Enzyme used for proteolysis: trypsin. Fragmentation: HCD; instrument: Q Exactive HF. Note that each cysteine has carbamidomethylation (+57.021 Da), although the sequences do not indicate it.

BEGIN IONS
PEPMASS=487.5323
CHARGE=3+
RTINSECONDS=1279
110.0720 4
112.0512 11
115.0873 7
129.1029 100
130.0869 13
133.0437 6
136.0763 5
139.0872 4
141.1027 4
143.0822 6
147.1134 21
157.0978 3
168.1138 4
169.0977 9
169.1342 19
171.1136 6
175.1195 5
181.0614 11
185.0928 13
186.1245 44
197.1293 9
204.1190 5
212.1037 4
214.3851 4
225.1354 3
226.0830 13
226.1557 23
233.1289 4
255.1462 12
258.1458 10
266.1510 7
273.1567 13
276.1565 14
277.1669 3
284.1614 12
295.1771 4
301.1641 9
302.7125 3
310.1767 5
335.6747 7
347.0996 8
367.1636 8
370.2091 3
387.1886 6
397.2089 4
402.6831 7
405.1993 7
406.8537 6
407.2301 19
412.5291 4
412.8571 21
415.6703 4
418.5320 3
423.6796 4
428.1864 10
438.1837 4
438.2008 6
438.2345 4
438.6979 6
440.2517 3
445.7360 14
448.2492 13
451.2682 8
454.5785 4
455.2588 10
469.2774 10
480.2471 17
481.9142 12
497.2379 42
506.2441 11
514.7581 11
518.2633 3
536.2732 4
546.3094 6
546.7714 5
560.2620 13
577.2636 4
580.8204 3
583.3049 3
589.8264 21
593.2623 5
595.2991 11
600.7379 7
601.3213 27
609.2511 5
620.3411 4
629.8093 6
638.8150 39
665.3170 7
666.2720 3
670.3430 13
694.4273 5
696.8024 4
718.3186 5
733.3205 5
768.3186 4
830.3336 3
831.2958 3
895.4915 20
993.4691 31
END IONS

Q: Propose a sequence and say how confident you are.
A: ENCS(+79.97)PKEEPYK
Confidence: 99%

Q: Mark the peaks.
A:
| m/z | ion |
|---|---|
| 147.11 | y1 |
| 310.18 | y2 |
| 407.23 | y3 |
| 204.12 | y3++ |
| 536.27 | y4 |
| 665.32 | y5 |
| 397.21 | y6++ |
| 445.74 | y7++ |
| 609.25 | y9++ |
| 666.27 | y10++ |
| 129.10 | y1-H2O |
| 130.09 | y1-NH3 |
| 518.26 | y4-H2O |
| 480.25 | y8-H3PO4++ |
| 560.26 | y9-H3PO4++ |
| 600.74 | y9-NH3++ |
| 226.08 | b2-H2O |
| 133.04 | immonium C(cam) |
| 136.08 | immonium Y |